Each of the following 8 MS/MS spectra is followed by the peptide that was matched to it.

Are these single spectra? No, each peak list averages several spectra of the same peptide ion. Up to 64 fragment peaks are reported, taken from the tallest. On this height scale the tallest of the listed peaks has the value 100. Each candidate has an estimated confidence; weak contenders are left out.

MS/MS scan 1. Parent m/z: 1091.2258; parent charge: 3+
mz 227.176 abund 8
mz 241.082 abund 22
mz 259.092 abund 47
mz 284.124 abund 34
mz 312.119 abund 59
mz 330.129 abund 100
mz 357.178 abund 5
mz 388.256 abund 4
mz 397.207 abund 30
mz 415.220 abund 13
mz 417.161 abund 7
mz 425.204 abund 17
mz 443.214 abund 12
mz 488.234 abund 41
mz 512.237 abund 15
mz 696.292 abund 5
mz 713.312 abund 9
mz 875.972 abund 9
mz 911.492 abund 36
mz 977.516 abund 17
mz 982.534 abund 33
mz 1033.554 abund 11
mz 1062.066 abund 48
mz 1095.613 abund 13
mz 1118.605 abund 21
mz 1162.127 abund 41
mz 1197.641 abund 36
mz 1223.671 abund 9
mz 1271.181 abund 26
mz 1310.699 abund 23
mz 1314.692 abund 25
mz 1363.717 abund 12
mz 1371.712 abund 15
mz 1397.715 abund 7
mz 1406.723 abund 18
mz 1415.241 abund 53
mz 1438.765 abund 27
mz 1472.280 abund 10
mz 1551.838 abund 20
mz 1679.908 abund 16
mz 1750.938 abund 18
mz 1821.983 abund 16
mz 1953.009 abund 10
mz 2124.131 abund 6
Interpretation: EEAISNSFASLGLMAAQIQSQIAGRPLPEDK (99%)
PTMs: none
Elemental formula: C141H231N39O48S
Cleavages seen: 23 of 30
Labelled peaks: 488.234 (y4), 911.492 (y8), 982.534 (y9), 1095.613 (y10), 1223.671 (y11), 1310.699 (y12), 1438.765 (y13), 1551.838 (y14), 1679.908 (y15), 1750.938 (y16), 875.972 (y16^2+), 1821.983 (y17), 1953.009 (y18), 1033.554 (y19^2+), 1062.066 (y20^2+), 1118.605 (y21^2+), 1162.127 (y22^2+), 1197.641 (y23^2+), 1271.181 (y24^2+), 1314.692 (y25^2+), 1371.712 (y26^2+), 1415.241 (y27^2+), 259.092 (b2), 330.129 (b3), 443.214 (b4), 1406.723 (y27-NH3^2+), 241.082 (b2-H2O), 312.119 (b3-H2O), 425.204 (b4-H2O), 512.237 (b5-H2O), 713.312 (b7-H2O), 415.220 (a4)

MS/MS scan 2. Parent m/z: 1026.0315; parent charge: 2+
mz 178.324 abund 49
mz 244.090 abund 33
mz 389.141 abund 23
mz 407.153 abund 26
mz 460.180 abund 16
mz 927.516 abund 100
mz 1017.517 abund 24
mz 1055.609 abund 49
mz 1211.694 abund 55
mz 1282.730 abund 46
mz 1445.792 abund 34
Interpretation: ENYAQYAGVKPEQVLVSR (90%)
PTMs: none
Elemental formula: C91H143N25O29
Cleavages seen: 7 of 17
Labelled peaks: 927.516 (y8), 1055.609 (y9), 1211.694 (y11), 1282.730 (y12), 1445.792 (y13), 244.090 (b2), 407.153 (b3), 389.141 (b3-H2O), 460.180 (b4-H2O), 1017.517 (precursor-NH3^2+)

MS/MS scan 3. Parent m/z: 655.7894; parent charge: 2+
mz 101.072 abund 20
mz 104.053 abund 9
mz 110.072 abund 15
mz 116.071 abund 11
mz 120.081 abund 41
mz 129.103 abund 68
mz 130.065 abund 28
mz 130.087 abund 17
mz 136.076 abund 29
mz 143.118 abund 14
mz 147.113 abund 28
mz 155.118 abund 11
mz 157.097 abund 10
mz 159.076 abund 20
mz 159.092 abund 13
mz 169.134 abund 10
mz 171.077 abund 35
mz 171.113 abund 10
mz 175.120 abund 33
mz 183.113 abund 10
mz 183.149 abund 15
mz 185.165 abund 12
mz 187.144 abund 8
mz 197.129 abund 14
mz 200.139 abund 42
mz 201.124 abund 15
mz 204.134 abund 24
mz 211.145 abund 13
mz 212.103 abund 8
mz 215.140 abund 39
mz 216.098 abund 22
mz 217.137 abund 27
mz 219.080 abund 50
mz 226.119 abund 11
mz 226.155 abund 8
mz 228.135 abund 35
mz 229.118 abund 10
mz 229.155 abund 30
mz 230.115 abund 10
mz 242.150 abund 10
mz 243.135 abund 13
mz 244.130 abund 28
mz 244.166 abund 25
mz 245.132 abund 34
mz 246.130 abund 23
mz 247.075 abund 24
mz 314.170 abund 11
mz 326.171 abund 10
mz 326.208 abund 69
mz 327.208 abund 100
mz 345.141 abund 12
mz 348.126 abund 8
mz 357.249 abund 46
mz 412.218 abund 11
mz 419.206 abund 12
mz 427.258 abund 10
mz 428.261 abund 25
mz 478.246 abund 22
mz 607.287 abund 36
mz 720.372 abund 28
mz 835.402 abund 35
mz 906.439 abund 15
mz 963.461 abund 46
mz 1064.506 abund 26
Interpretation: DMTGADIEAMTR (99%)
PTMs: none
Elemental formula: C51H87N15O21S2
Cleavages seen: 8 of 11
Labelled peaks: 175.120 (y1), 478.246 (y4), 607.287 (y5), 720.372 (y6), 835.402 (y7), 906.439 (y8), 963.461 (y9), 1064.506 (y10), 247.075 (b2), 348.126 (b3), 219.080 (a2), 212.103 (int(TGA-H2O)), 230.115 (int(TGA)), 314.170 (int(IEA)), 345.141 (int(TGAD)), 104.053 (immonium M)

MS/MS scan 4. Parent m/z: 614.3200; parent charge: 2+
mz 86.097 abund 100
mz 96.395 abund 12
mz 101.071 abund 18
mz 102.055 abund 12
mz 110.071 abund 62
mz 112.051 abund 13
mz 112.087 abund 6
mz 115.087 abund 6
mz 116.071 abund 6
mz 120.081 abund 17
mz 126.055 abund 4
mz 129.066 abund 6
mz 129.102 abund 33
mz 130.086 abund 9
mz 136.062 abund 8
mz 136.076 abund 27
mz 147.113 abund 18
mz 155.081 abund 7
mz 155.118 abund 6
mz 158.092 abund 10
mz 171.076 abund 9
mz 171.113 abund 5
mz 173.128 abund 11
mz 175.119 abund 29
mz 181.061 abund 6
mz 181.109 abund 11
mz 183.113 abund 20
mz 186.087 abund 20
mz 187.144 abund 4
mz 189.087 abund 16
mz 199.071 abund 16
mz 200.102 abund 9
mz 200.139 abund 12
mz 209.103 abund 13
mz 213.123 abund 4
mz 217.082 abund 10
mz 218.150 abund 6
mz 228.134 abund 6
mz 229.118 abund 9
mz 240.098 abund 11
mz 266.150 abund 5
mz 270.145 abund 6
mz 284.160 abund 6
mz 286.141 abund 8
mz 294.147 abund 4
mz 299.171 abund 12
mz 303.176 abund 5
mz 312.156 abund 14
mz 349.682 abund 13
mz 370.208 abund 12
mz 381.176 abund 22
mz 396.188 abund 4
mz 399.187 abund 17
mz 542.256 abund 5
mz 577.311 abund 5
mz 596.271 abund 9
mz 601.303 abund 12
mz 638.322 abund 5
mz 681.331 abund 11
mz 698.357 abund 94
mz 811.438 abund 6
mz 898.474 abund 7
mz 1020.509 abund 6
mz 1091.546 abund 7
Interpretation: ESLSIPPSNQR (99%)
PTMs: none
Elemental formula: C51H86N16O19
Cleavages seen: 6 of 10
Labelled peaks: 175.119 (y1), 303.176 (y2), 601.303 (y5), 698.357 (y6), 349.682 (y6^2+), 898.474 (y8), 217.082 (b2), 158.092 (y1-NH3), 681.331 (y6-NH3), 199.071 (b2-H2O), 312.156 (b3-H2O), 399.187 (b4-H2O), 102.055 (a1), 189.087 (a2), 396.188 (int(PPSN)), 86.097 (immonium L/I), 101.071 (immonium Q), 112.087 (immonium R-NH3)

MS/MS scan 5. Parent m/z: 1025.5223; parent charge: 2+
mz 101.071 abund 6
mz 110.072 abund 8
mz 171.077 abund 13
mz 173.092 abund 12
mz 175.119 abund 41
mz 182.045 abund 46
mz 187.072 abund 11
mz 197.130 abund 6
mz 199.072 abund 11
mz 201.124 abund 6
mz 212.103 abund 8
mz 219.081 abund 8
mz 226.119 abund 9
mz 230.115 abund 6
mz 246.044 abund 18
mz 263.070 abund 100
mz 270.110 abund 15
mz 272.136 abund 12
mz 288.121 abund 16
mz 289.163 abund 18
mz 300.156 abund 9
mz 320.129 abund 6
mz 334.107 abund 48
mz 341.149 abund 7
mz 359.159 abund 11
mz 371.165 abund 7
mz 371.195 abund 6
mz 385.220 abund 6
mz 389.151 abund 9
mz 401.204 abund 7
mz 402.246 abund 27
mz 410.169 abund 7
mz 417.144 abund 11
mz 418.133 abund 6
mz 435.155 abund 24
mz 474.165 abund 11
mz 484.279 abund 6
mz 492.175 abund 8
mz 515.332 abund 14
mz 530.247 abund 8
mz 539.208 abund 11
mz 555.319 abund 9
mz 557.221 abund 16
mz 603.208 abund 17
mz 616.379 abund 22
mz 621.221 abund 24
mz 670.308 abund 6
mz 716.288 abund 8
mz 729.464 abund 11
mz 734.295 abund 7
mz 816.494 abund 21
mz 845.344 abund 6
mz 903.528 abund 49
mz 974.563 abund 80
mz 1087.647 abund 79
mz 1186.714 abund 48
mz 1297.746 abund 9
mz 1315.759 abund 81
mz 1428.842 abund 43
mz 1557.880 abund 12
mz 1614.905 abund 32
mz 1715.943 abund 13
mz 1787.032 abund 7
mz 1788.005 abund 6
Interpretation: DM(ox)ATGEIEVLASSLTIIN(deam)R (90%)
PTMs: oxidation on M2 and deamidation on N18
Elemental formula: C86H148N22O33S
Cleavages seen: 7 of 18
Labelled peaks: 175.119 (y1), 263.070 (b2), 334.107 (b3), 435.155 (b4), 492.175 (b5), 621.221 (b6), 734.295 (b7), 272.136 (y2-H2O), 385.220 (y3-H2O), 199.072 (b2-CH4SO), 270.110 (b3-CH4SO), 417.144 (b4-H2O), 474.165 (b5-H2O), 557.221 (b6-CH4SO), 603.208 (b6-H2O), 670.308 (b7-CH4SO), 716.288 (b7-H2O), 845.344 (b8-H2O), 212.103 (int(ATG-H2O)), 230.115 (int(ATG)), 288.121 (int(TGE)), 300.156 (int(GEI)), 320.129 (int(M(ox)AT)), 359.159 (int(ATGE)), 401.204 (int(TGEI))

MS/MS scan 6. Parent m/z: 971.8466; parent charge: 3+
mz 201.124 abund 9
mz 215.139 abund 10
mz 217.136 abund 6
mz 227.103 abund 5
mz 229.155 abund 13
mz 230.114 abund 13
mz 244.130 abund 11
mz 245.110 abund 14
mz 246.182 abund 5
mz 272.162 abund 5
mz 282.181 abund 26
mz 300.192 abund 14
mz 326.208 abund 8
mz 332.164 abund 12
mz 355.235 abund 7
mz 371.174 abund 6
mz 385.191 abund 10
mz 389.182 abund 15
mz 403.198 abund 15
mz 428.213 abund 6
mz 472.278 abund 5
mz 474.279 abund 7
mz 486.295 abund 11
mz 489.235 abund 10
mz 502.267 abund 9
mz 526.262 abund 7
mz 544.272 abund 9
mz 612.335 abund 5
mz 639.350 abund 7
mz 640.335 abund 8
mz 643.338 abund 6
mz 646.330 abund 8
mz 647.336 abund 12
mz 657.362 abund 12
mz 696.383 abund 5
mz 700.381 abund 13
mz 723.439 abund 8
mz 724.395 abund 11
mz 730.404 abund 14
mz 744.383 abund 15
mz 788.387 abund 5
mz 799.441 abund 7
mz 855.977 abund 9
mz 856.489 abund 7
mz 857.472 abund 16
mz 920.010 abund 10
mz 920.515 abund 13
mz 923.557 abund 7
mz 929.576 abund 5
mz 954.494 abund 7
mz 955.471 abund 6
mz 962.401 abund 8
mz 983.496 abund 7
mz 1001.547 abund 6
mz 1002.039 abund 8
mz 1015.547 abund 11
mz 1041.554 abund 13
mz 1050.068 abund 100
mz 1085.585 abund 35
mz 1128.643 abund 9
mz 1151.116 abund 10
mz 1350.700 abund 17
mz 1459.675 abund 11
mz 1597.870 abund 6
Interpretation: E(pyro)RVSLM(ox)TPYQINQQVITATRNPEVK (90%)
PTMs: cyclisation to pyroglutamate on E1 and oxidation on M6
Elemental formula: C126H209N37O40S
Cleavages seen: 9 of 24
Labelled peaks: 246.182 (y2), 472.278 (y4), 1015.547 (y9), 1128.643 (y10), 1597.870 (y14), 799.441 (y14^2+), 855.977 (y15^2+), 920.010 (y16^2+), 1001.547 (y17^2+), 1050.068 (y18^2+), 229.155 (y2-NH3), 1041.554 (y18-NH3^2+), 282.181 (int(VSL-H2O)), 300.192 (int(VSL)), 371.174 (int(NQQ)), 389.182 (int(PYQ)), 502.267 (int(PYQI)), 856.489 (y15^2+ isotope), 920.515 (y16^2+ isotope), 1002.039 (y17^2+ isotope)

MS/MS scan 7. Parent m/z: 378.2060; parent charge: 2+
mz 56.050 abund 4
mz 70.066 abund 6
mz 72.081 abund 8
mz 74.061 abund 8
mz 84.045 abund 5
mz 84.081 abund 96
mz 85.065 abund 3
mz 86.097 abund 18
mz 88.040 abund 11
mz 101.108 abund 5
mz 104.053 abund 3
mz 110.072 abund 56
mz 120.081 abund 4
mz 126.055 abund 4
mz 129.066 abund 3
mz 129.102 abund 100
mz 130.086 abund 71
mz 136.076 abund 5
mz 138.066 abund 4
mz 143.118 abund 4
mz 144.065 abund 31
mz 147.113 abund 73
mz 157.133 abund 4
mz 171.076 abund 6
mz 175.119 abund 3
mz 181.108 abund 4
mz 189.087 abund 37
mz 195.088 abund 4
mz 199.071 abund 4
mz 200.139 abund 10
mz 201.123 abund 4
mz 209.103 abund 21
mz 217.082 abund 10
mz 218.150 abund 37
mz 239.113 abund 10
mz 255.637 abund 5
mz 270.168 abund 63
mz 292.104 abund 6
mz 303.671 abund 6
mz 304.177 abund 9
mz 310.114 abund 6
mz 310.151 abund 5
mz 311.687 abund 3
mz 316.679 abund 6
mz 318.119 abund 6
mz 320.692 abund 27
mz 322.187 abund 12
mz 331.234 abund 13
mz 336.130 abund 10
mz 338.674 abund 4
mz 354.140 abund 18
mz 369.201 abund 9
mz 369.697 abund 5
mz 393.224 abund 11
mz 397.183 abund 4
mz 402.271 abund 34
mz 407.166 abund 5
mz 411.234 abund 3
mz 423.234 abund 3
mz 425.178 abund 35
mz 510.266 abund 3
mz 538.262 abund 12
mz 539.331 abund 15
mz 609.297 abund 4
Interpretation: DTHAIAK (99%)
PTMs: none
Elemental formula: C32H54N10O11
Cleavages seen: 6 of 6
Labelled peaks: 147.113 (y1), 218.150 (y2), 331.234 (y3), 402.271 (y4), 539.331 (y5), 270.168 (y5^2+), 320.692 (y6^2+), 217.082 (b2), 354.140 (b3), 425.178 (b4), 538.262 (b5), 609.297 (b6), 129.102 (y1-H2O), 130.086 (y1-NH3), 200.139 (y2-H2O), 201.123 (y2-NH3), 311.687 (y6-H2O^2+), 199.071 (b2-H2O), 336.130 (b3-H2O), 407.166 (b4-H2O), 88.040 (a1), 189.087 (a2), 397.183 (a4), 510.266 (a5), 369.201 (precursor-H2O^2+), 181.108 (int(HA-CO)), 209.103 (int(HA)), 239.113 (int(TH)), 310.151 (int(THA)), 322.187 (int(HAI)), 393.224 (int(HAIA)), 423.234 (int(THAI)), 74.061 (immonium T), 84.081 (immonium K-NH3), 86.097 (immonium L/I), 101.108 (immonium K), 110.072 (immonium H), 369.697 (precursor-H2O^2+ isotope)

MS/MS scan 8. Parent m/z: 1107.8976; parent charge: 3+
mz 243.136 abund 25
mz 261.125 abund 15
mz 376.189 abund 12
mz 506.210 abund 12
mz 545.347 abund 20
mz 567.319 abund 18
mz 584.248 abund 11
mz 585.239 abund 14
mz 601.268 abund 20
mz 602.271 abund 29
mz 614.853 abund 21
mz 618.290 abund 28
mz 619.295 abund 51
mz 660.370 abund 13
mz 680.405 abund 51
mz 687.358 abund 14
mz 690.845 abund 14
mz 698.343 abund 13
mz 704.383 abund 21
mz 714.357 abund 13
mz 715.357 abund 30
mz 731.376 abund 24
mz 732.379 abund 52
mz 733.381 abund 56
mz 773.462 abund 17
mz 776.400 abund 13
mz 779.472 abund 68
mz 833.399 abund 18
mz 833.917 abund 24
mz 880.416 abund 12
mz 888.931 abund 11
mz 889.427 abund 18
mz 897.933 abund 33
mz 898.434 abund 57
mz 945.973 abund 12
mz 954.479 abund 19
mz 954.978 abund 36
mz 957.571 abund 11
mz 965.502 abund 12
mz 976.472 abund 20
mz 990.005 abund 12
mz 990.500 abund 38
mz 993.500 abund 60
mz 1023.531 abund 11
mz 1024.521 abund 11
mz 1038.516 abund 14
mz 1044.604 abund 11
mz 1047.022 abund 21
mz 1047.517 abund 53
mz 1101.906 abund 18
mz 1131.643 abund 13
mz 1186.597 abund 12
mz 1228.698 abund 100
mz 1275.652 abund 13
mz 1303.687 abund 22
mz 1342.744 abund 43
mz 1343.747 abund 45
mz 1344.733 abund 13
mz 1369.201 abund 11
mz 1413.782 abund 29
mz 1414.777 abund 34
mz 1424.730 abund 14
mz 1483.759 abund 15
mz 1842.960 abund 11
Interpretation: ELLTQMGHLYGHVADELAN(deam)PSSAILDIERK (99%)
PTMs: deamidation on N19
Elemental formula: C145H233N39O48S
Cleavages seen: 19 of 29
Labelled peaks: 545.347 (y4), 660.370 (y5), 773.462 (y6), 957.571 (y8), 1044.604 (y9), 1131.643 (y10), 1228.698 (y11), 614.853 (y11^2+), 1343.747 (y12), 1414.777 (y13), 1842.960 (y17), 1303.687 (y24^2+), 1369.201 (y25^2+), 1483.759 (y27^2+), 243.136 (b2), 1023.531 (b9), 1186.597 (b10), 690.845 (b12^2+), 833.399 (b15^2+), 897.933 (b16^2+), 954.479 (b17^2+), 990.005 (b18^2+), 1047.517 (b19^2+), 1424.730 (y26-NH3^2+), 567.319 (b5-H2O), 698.343 (b6-H2O), 731.376 (b13-H2O^2+), 888.931 (b16-H2O^2+), 889.427 (b16-NH3^2+), 945.973 (b17-NH3^2+), 1038.516 (b19-H2O^2+), 1101.906 (precursor-H2O^3+), 898.434 (b16^2+ isotope), 954.978 (b17^2+ isotope), 1024.521 (b9 isotope), 1344.733 (y12 isotope)

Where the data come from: Species of origin: Escherichia coli. Fragmentation by HCD.